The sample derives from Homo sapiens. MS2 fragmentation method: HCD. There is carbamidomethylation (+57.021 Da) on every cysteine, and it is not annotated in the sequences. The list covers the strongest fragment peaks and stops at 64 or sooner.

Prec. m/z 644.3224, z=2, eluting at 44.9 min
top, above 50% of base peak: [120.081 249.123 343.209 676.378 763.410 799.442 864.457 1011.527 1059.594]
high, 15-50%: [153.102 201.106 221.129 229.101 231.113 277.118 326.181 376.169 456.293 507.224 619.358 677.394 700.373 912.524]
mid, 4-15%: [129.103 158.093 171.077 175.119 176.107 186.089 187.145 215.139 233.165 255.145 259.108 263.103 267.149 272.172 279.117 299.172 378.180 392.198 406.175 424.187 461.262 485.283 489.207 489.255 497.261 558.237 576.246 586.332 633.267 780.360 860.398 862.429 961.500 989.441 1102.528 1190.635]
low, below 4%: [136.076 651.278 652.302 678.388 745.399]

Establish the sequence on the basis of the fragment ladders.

For precursor m/z 644.3224 and charge 2+: neutral mass 1286.630 Da.

y ions, from the C-terminus, starting at water plus a proton (19.018):
y1 175.119: +156.101 = R
y3 343.209: +168.090 = perhaps A + P (order unknown)
y4 456.293: +113.084 = L/I
y5 619.358: +163.065 = Y
y6 676.378: +57.020 = G
y7 763.410: +87.032 = S
y8 864.457: +101.047 = T
y9 1011.527: +147.070 = F
Gap between the last y ion and the whole peptide (MH+): 276.11 = perhaps E + F (order unknown)

The b series goes from the N-terminus, and its starting value is a proton (1.007):
b2 277.118: +276.111 = perhaps E + F (order unknown)
b3 424.187: +147.069 = F

Sequence with mass gaps: {276.111}FTSGYL{168.090}R. L stands for leucine or isoleucine, which have the same mass.

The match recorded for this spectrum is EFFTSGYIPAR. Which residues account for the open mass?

276.111 Da is EF, whose residues add up to 276.111.
168.090 Da is PA, whose residues add up to 168.090.
Total: 1286.630 Da calculated, 1286.630 Da from the precursor.

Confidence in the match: firm
Interpreted peaks: 120.081 is immonium F; 136.076 is immonium Y; 158.093 is y1-NH3; 175.119 is y1; 249.123 is a2; 259.108 is b2-H2O; 277.118 is b2; 326.181 is y3-NH3; 343.209 is y3; 406.175 is b3-H2O; 424.187 is b3; 456.293 is y4; 497.261 is y9-H2O++; 507.224 is b4-H2O; 619.358 is y5; 651.278 is b6-H2O; 676.378 is y6; 745.399 is y7-H2O; 763.410 is y7; 864.457 is y8; 1011.527 is y9